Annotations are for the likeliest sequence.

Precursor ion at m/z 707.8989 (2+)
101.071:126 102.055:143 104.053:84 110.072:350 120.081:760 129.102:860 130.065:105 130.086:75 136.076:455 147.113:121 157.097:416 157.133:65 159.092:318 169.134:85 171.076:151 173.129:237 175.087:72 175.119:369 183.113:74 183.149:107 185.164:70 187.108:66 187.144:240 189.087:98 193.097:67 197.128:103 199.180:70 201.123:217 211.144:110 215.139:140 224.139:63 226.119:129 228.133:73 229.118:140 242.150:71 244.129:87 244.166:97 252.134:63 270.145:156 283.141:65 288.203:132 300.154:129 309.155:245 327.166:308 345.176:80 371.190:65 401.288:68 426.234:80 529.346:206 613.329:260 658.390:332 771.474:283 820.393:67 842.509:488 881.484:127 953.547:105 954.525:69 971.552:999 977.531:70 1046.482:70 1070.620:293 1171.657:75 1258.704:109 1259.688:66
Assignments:
ion	m/z
y1 +R	175.119
y2 +L	288.203
y3 +L	401.288
y4 +Q	529.346
y5 +E	658.390
y6 +I	771.474
y7 +A	842.509
y8 +E	971.552
y9 +V	1070.620
y10 +T	1171.657
y11 +S	1258.704
b2 +GV	157.097
b3 +S	244.129
b4 +T	345.176
y8-18	953.547
y8-17	954.525
b3-18	226.119
b4-18	327.166
b5-18	426.234
a2	129.102
internal-ST-18	171.076
internal-TV-28	173.129
internal-TV-18	183.113
internal-VS	187.108
internal-ST	189.087
internal-TV	201.123
internal-VE	229.118
internal-QL	242.150
internal-VEA	300.154
internal-IEQ	371.190
Q immonium	101.071
E immonium	102.055
Rank 1: GVSTVEAIEQLLR (very high, 99%)
Elemental formula: C61H107N17O21 | Calculated monoisotopic mass: 1413.7827 Da | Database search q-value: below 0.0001 | Organism: Drosophila melanogaster | Order not shown by the fragments: G1-V2

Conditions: The sample originates from Drosophila melanogaster. Proteolysis was carried out with trypsin. MS/MS on Q Exactive, fragmentation by HCD.